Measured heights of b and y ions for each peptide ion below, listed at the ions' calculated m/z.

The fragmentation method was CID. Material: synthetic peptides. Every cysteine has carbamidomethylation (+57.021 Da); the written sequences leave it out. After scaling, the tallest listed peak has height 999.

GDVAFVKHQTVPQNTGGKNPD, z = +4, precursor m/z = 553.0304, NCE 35
173.056 26 b2
231.098 105 y2
237.121 5 y4(2+)
265.632 10 y5(2+)
272.124 117 b3
285.489 7 b8(3+)
294.143 49 y6(2+)
328.175 13 b9(3+)
343.161 81 b4
344.667 97 y7(2+)
345.140 97 y3
359.200 7 b7(2+)
361.858 7 b10(3+)
394.880 5 b11(3+)
401.688 63 y8(2+)
427.231 25 b12(3+)
427.730 25 b8(2+)
469.917 93 b13(3+)
473.235 41 y4
490.230 84 b5
491.759 107 b9(2+)
498.243 17 y14(3+)
507.932 107 b14(3+)
514.244 135 y10(2+)
530.257 218 y5
540.941 45 y15(3+)
542.283 983 b10(2+)
560.622 103 b16(3+)
563.778 11 y11(2+)
573.964 27 y16(3+)
579.629 34 b17(3+)
587.278 999 y6
589.298 106 b6
591.817 152 b11(2+)
614.302 56 y12(2+)
622.327 72 b18(3+)
622.987 33 y17(3+)
640.343 33 b12(2+)
646.666 36 y18(3+)
660.341 166 b19(3+)
678.331 24 y13(2+)
679.689 19 y19(3+)
688.326 110 y7
692.692 184 b20(3+)
704.373 425 b13(2+)
717.393 29 b7
761.394 537 b14(2+)
802.369 29 y8
811.918 85 b15(2+)
840.429 31 b16(2+)
854.452 18 b8
860.442 18 y16(2+)
930.428 4 y9
932.987 12 b18(2+)
969.495 1 y18(2+)
982.510 2 b9
990.008 3 b19(2+)
1027.480 1 y10
1038.535 1 b20(2+)
1083.558 3 b10
1182.627 19 b11
1227.596 1 y12
1279.679 1 b12
1492.714 1 y14

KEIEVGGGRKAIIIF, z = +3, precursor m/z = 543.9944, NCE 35
166.086 63 y1
186.118 1 b3(2+)
250.639 1 b4(2+)
258.145 17 b2
279.170 115 y2
300.174 12 b5(2+)
357.195 6 b7(2+)
371.229 10 b3
392.254 7 y3
459.300 10 y8(2+)
500.271 122 b4
505.338 73 y4
516.322 56 y10(2+)
527.804 62 b10(2+)
563.322 45 b11(2+)
565.856 83 y11(2+)
576.376 10 y5
599.340 46 b5
619.864 350 b12(2+)
630.377 50 y12(2+)
656.361 19 b6
676.406 883 b13(2+)
686.919 310 y13(2+)
704.471 4 y6
713.383 10 b7
732.948 605 b14(2+)
751.440 999 y14(2+)
770.404 3 b8
860.572 4 y7
917.593 3 y8
926.505 3 b9
1031.636 1 y10
1130.704 6 y11

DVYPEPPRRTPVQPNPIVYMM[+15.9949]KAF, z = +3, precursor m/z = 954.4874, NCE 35
322.151 2 y5(2+)
365.218 40 y3
378.166 21 b3
403.682 2 y6(2+)
453.217 3 y7(2+)
475.219 8 b4
512.254 26 y4
555.788 7 b9(2+)
558.285 11 y9(2+)
604.261 14 b5
606.312 23 b10(2+)
615.307 8 y10(2+)
643.294 46 y5
701.314 13 b6
704.373 20 b12(2+)
768.402 57 b13(2+)
777.396 8 y13(2+)
798.367 7 b7
806.358 80 y6
816.928 23 b14(2+)
825.923 10 y14(2+)
873.950 173 b15(2+)
905.426 82 y7
922.476 114 b16(2+)
979.018 239 b17(2+)
1018.510 4 y8
1028.552 521 b18(2+)
1032.548 4 y17(2+)
1110.084 639 b19(2+)
1110.569 639 b9
1115.563 24 y9
1129.600 137 y19(2+)
1175.604 790 b20(2+)
1211.617 11 b10
1242.648 122 y21(2+)
1249.122 999 b21(2+)
1308.670 11 b11
1313.169 98 b22(2+)
1326.658 11 y11
1348.688 5 b23(2+)
1373.714 9 y23(2+)
1407.738 3 b12
1454.717 3 y12
1535.797 4 b13
1632.849 2 b14
1650.838 2 y14
1751.886 1 y15
1957.029 1 b17

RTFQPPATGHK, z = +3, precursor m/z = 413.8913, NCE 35
147.113 21 y1
171.100 2 y3(2+)
203.116 1 b3(2+)
221.624 16 y4(2+)
257.143 2 y5(2+)
258.156 43 b2
267.145 177 b4(2+)
284.172 7 y2
305.669 32 y6(2+)
315.672 93 b5(2+)
341.193 34 y3
354.195 923 y7(2+)
364.198 37 b6(2+)
399.716 22 b7(2+)
405.224 180 b3
418.225 1 y8(2+)
442.241 104 y4
450.240 12 b8(2+)
478.751 7 b9(2+)
513.278 129 y5
533.283 999 b4
542.283 1 y10(2+)
547.281 51 b10(2+)
610.331 410 y6
630.336 8 b5
707.383 257 y7
798.426 6 b7
899.473 2 b8
956.495 4 b9

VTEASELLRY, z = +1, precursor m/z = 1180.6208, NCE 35
330.166 5 b3
338.182 11 y2
401.203 54 b4
451.266 30 y3
488.235 6 b5
564.350 307 y4
617.278 45 b6
693.393 30 y5
730.362 62 b7
780.425 47 y6
843.446 47 b8
851.462 999 y7
980.505 63 y8
999.547 513 b9
1081.552 25 y9

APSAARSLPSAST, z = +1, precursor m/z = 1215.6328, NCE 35
365.167 1 y4
398.203 19 b5
462.219 59 y5
554.305 177 b6
575.304 22 y6
641.337 111 b7
662.336 4 y7
754.421 163 b8
818.437 38 y8
851.473 11 b9
889.474 68 y9
938.505 49 b10
960.511 177 y10
1009.543 85 b11
1047.543 999 y11
1096.575 381 b12
1144.596 54 y12

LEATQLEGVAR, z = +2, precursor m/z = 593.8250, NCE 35
175.119 39 y1
243.134 374 b2
246.156 348 y2
266.148 10 y5(2+)
314.171 184 b3
345.224 85 y3
386.719 42 y7(2+)
402.246 603 y4
415.219 129 b4
437.243 29 y8(2+)
472.762 152 y9(2+)
531.289 616 y5
537.283 64 y10(2+)
543.277 282 b5
644.373 645 y6
656.361 216 b6
772.431 408 y7
785.404 254 b7
842.425 41 b8
873.479 431 y8
941.494 323 b9
944.516 999 y9
1012.531 147 b10
1073.559 22 y10

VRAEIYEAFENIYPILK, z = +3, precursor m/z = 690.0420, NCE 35
256.177 5 b2
260.197 44 y2
285.174 1 b5(2+)
317.202 1 y5(2+)
327.214 4 b3
366.706 5 b6(2+)
373.281 18 y3
431.227 56 b7(2+)
456.257 15 b4
466.745 102 b8(2+)
470.334 720 y4
495.287 41 y8(2+)
540.280 108 b9(2+)
569.341 151 b5
604.801 192 b10(2+)
633.397 945 y5
661.822 390 b11(2+)
668.861 61 y11(2+)
718.364 999 b12(2+)
732.404 42 b6
746.481 139 y6
750.393 40 y12(2+)
799.896 806 b13(2+)
848.422 36 b14(2+)
860.524 285 y7
861.446 225 b7
871.456 13 y14(2+)
904.965 140 b15(2+)
906.975 11 y15(2+)
932.484 190 b8
961.507 368 b16(2+)
985.025 4 y16(2+)
989.567 128 y8
1079.552 64 b9
1136.635 42 y9
1207.672 7 y10
1208.595 36 b10
1322.638 18 b11
1336.715 5 y11
1435.722 7 b12
1499.778 1 y12
1598.785 5 b13

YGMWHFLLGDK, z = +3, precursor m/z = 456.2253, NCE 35
147.113 12 y1
216.626 6 y4(2+)
221.092 65 b2
262.140 12 y2
273.168 2 y5(2+)
319.161 44 y3
338.139 34 b5(2+)
346.703 22 y6(2+)
352.133 16 b3
411.673 22 b6(2+)
415.232 39 y7(2+)
432.245 117 y4
468.215 8 b7(2+)
508.272 227 y8(2+)
524.757 13 b8(2+)
538.212 7 b4
545.329 46 y5
553.268 2 b9(2+)
573.792 419 y9(2+)
602.303 999 y10(2+)
610.781 43 b10(2+)
675.271 17 b5
692.398 51 y6
822.339 3 b6
829.457 17 y7
935.423 10 b7
1015.536 3 y8
1048.507 1 b8

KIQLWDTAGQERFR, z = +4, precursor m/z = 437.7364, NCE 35
160.101 31 y3(3+)
175.119 36 y1
185.626 13 b3(2+)
203.115 2 y4(3+)
239.648 31 y3(2+)
242.168 112 b4(2+)
242.186 112 b2
288.488 58 y7(3+)
304.169 29 y4(2+)
322.170 306 y8(3+)
322.187 306 y2
335.208 999 b5(2+)
360.512 212 y9(3+)
368.198 28 y5(2+)
370.245 299 b3
392.721 150 b6(2+)
396.709 779 y6(2+)
422.539 240 y10(3+)
432.228 202 y7(2+)
443.245 96 b7(2+)
460.234 181 y11(3+)
476.253 11 b12(3+)
478.288 15 y3
482.752 436 y8(2+)
483.329 984 b4
502.920 41 y12(3+)
507.274 9 b9(2+)
525.276 27 b13(3+)
540.265 881 y9(2+)
540.615 881 y13(3+)
571.304 41 b10(2+)
607.331 20 y4
633.305 68 y10(2+)
669.408 139 b5
735.390 1 y5
753.876 5 y12(2+)
784.435 63 b6
787.410 5 b13(2+)
792.411 1 y6
810.418 10 y13(2+)
885.483 12 b7